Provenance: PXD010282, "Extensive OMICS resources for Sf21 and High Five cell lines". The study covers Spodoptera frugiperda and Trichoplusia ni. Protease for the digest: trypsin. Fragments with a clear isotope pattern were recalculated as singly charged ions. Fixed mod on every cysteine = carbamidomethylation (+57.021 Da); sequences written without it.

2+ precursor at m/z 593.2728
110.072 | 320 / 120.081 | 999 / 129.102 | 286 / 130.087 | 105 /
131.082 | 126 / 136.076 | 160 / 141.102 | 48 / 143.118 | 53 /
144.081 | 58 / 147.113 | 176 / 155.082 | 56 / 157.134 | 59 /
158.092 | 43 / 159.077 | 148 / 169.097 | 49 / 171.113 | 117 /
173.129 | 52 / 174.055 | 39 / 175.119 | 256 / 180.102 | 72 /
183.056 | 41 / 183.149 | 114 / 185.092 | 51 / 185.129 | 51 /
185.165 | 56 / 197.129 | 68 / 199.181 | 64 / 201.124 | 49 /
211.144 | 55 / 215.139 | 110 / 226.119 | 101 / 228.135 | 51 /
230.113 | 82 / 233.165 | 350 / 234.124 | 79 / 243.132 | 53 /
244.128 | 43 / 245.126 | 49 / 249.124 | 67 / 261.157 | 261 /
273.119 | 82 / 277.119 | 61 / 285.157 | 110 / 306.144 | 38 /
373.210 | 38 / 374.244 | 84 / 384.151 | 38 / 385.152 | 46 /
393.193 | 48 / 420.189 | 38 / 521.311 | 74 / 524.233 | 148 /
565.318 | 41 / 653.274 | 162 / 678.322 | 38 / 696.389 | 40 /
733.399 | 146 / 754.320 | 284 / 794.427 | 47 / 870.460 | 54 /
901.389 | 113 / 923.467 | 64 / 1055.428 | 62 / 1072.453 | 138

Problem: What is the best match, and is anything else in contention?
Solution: LGNFTEMMSR (confident, 99%)

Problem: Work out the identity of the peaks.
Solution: 120.08 F immonium | 143.12 a2 | 158.09 y1-NH3 | 171.11 b2 | 175.12 y1 | 245.13 y2-NH3 | 285.16 b3 | 393.19 y3 | 420.19 int(GNFT) | 524.23 y4 | 653.27 y5 | 754.32 y6 | 901.39 y7 | 1055.43 y9-NH3 | 1072.45 y9

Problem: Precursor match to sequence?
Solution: The m/z calculates to 593.2732, so the error is -0.6 ppm.